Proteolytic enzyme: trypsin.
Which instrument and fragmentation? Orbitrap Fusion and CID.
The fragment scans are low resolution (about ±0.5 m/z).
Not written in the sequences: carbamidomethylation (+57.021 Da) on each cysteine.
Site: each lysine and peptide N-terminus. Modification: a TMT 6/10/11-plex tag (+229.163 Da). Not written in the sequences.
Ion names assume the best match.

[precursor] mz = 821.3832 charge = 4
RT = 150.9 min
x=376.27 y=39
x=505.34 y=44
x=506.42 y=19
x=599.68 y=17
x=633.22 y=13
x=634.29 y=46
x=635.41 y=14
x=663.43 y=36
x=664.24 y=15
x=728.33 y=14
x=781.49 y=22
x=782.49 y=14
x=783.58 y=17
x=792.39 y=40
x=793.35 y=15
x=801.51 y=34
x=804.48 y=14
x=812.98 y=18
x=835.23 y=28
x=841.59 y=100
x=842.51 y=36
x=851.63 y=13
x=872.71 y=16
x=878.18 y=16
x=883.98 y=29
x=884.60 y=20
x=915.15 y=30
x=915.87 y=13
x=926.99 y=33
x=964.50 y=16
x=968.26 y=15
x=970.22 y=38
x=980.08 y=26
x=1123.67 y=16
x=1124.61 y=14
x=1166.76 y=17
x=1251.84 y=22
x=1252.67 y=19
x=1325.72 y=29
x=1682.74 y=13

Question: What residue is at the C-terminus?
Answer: K = lysine.

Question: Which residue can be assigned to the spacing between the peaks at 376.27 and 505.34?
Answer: The step is 129.07; glutamate (E) has residue mass 129.04 and matches it.

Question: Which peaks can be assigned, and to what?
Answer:
m/z 376.27: y1 +K
m/z 505.34: y2 +E
m/z 634.29: y3 +E
m/z 781.49: y4 +F
m/z 801.51: y10 2+
m/z 1166.76: y16 2+
m/z 841.59: b12 2+
m/z 1123.67: b16 2+
m/z 1251.84: b18 2+ +QQ
m/z 663.43: y8 2+ or b9 2+
m/z 728.33: y9 2+ or b10 2+
m/z 915.15: y12 2+ or b13 2+
m/z 1325.72: y8 or b9
m/z 506.42: y2 13C
m/z 635.41: y3 13C
m/z 782.49: y4 13C

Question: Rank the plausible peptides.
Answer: TTPQYMENMEQVFEQCQQFEEK (confidence 0.99)